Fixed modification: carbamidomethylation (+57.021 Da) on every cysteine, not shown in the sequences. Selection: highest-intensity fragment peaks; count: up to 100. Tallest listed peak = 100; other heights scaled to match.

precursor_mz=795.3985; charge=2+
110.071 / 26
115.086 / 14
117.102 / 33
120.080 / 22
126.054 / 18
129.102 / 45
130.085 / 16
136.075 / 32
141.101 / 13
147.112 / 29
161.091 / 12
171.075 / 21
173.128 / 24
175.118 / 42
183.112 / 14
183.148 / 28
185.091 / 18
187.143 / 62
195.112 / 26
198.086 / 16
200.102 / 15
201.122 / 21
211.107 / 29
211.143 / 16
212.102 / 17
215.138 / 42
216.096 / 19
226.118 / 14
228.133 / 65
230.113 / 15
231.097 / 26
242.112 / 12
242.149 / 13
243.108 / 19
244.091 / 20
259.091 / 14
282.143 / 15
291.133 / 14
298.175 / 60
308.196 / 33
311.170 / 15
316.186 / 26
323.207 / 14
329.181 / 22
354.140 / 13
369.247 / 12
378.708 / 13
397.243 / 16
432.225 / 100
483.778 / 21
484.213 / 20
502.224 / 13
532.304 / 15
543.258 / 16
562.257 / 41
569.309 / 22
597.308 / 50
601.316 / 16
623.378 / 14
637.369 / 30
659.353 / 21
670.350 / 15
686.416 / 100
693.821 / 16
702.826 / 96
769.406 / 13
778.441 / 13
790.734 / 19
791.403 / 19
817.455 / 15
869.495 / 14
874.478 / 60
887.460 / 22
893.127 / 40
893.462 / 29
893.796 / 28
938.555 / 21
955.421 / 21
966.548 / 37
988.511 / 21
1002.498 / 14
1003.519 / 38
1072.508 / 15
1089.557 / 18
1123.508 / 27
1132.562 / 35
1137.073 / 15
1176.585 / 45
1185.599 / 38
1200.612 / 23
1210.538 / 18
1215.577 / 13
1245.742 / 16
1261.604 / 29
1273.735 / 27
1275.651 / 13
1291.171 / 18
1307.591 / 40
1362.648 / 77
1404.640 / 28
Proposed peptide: VQTEEEGMPLSTIR - 99%
Chemical formula: C66H112N18O25S
Error: +3.6 ppm
Intensity explained: 20%
Bond coverage: 8 of 13
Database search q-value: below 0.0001
Protein match: cyclin-dependent kinase (CDK6, A0A671TN83)
Residues: 44-57
Species: Sparus aurata
Observed mass: 1588.782 Da
Ion assignments:
175.118,y1
211.107,b2-17
228.133,b2
311.170,b3-18
329.181,b3
686.416,y6
817.455,y7
874.478,y8
1003.519,y9
1132.562,y10
1261.604,y11
1362.648,y12
Probable co-eluting peptide: TLTVSTTEVVQPGMK [z=2] - y1 147.112, b2 215.138, b3 316.186, y4 432.225, y6 659.353, y8 887.460, y9 988.511, y10 1089.557, y11 1176.585, y12 1275.651

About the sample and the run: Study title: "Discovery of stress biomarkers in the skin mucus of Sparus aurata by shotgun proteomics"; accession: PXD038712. Source species: Sparus aurata. Sample details: material: skin mucus; treatment: hypoxia. Proteolytic enzyme: trypsin. Spectra were acquired on Q Exactive.